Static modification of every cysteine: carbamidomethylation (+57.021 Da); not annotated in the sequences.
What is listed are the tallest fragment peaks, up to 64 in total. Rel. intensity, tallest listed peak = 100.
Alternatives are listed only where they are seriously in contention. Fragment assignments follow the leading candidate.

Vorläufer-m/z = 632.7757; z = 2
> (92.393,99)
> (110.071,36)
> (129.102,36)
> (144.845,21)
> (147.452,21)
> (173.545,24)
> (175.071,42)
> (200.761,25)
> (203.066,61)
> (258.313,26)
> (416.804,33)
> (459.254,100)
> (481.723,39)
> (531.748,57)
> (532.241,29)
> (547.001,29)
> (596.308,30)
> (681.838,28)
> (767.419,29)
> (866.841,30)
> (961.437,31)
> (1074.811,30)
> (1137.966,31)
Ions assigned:
110.071: Imm-H
129.102: y1-H2O+
175.071: a2+
203.066: b2+
459.254: y5+
531.748: y10++
596.308: y6+
961.437: y9+
Proposed sequence: SDTSDYHGGPTK [probable]
Mass error: +0.1 ppm; Matched intensity: 44%; Order not fixed by the main ion series: S1-D2, S4-Y6, G8-K12

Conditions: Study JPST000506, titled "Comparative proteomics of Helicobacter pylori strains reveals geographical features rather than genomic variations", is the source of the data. The sample: organism: Helicobacter pylori. Peptides were produced with trypsin as the protease.